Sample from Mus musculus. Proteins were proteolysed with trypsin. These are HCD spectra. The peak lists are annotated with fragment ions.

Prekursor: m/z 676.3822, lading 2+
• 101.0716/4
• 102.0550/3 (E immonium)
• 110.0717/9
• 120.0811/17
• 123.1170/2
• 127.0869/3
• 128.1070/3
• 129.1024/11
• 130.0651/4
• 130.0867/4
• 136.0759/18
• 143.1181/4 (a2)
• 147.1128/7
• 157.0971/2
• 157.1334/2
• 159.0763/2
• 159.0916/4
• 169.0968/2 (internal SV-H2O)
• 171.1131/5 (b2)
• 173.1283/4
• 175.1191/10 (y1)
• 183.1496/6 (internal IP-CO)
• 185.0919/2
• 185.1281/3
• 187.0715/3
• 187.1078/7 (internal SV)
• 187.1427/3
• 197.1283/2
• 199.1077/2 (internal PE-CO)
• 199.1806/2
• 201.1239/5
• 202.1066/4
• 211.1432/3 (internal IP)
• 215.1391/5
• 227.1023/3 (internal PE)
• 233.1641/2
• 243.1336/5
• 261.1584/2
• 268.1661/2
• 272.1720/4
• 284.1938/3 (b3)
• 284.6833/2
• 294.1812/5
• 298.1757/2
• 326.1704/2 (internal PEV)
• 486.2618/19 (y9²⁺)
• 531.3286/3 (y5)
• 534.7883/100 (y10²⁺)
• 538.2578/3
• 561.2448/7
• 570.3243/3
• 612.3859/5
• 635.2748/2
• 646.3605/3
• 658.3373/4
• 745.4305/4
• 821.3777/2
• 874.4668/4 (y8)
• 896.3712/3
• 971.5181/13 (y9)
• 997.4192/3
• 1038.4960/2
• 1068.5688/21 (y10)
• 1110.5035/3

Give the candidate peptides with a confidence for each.
GLIPPEVDSVAVR
Confidence in the match: 99%
Close rivals: none

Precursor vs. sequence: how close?
Against the calculated m/z of 676.3826, the error is -0.6 ppm.

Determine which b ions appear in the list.
b2 and b3.

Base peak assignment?
m/z 534.7883 is due to y10²⁺, that is, the last 10 residues (PPEVDSVAVR), charge 2+.

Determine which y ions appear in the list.
y1, y5, y8, y9 and y10.